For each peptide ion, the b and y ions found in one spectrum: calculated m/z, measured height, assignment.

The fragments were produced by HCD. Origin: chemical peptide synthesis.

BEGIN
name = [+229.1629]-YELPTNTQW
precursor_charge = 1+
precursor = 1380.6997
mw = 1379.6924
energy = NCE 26
393.234 : 8 b1
522.276 : 37 b2
635.360 : 100 b3
732.413 : 6 b4
746.347 : 44 y6
833.461 : 17 b5
859.431 : 13 y7
947.504 : 30 b6
988.473 : 3 y8
1048.551 : 32 b7
1176.610 : 51 b8
END

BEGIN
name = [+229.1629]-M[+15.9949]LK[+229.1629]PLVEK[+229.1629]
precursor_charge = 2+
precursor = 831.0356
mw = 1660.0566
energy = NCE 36
376.276 : 38 y1
377.206 : 9 b1
490.290 : 4 b2
505.318 : 22 y2
529.346 : 1 b5 2+
578.880 : 3 b6 2+
586.394 : 9 y6 2+
604.387 : 11 y3
642.936 : 13 y7 2+
717.471 : 4 y4
814.524 : 100 y5
847.548 : 20 b3
1057.684 : 3 b5
1156.753 : 3 b6
1171.781 : 12 y6
1284.865 : 12 y7
1285.795 : 9 b7
END

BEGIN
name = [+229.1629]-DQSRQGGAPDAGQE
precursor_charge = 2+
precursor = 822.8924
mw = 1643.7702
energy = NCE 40
148.060 : 2 y1
276.119 : 3 y2
333.140 : 1 y3
345.197 : 25 b1
404.178 : 2 y4
473.256 : 6 b2
479.749 : 7 b7 2+
515.267 : 9 b8 2+
560.288 : 4 b3
563.794 : 5 b9 2+
616.257 : 13 y6
621.307 : 100 b10 2+
656.826 : 7 b11 2+
685.337 : 12 b12 2+
687.294 : 1 y7
716.389 : 4 b4
749.366 : 10 b13 2+
844.447 : 1 b5
958.490 : 3 b7
1029.527 : 6 b8
1085.497 : 4 y11
1172.529 : 1 y12
1241.607 : 6 b10
1300.588 : 4 y13
1312.644 : 1 b11
1369.666 : 2 b12
END

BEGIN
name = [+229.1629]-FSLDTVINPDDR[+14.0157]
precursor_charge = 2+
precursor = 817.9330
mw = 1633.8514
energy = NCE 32
189.135 : 58 y1
304.162 : 100 y2
377.239 : 24 b1
464.271 : 12 b2
516.241 : 9 y4
577.355 : 8 b3
630.284 : 8 y5
692.382 : 38 b4
743.368 : 8 y6
793.429 : 18 b5
842.437 : 4 y7
892.498 : 23 b6
943.484 : 26 y8
1005.582 : 17 b7
1058.511 : 8 y9
1119.625 : 16 b8
1171.595 : 4 y10
1216.677 : 1 b9
1258.627 : 11 y11
1331.704 : 16 b10
1446.731 : 9 b11
END

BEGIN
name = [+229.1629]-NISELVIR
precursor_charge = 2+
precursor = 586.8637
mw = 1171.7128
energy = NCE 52
175.119 : 100 y1
288.203 : 14 y2
344.213 : 72 b1
387.271 : 6 y3
415.261 : 2 y7 2+
457.297 : 40 b2
500.355 : 17 y4
544.329 : 45 b3
629.398 : 2 y5
673.372 : 80 b4
716.430 : 5 y6
786.456 : 14 b5
829.514 : 2 y7
END

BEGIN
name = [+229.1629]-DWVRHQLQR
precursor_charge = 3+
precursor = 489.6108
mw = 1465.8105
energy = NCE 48
175.119 : 90 y1
303.178 : 17 y2
341.193 : 7 y5 2+
345.197 : 100 b1
393.727 : 24 b4 2+
416.262 : 23 y3
419.244 : 4 y6 2+
462.256 : 18 b5 2+
468.778 : 3 y7 2+
526.285 : 12 b6 2+
531.276 : 51 b2
544.320 : 28 y4
561.818 : 8 y8 2+
630.345 : 20 b3
681.379 : 27 y5
786.446 : 4 b4
837.480 : 1 y6
END

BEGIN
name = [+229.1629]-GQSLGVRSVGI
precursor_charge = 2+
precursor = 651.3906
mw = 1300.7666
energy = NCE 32
132.102 : 5 y1
189.123 : 24 y2
287.192 : 24 b1
288.192 : 8 y3
375.224 : 5 y4
415.250 : 24 b2
464.282 : 100 b7 2+
502.282 : 22 b3
507.798 : 41 b8 2+
508.298 : 11 y10 2+
531.325 : 11 y5
557.333 : 51 b9 2+
585.843 : 46 b10 2+
615.366 : 46 b4
630.393 : 16 y6
672.388 : 43 b5
687.415 : 24 y7
771.456 : 32 b6
800.499 : 14 y8
887.531 : 22 y9
1015.589 : 11 y10
END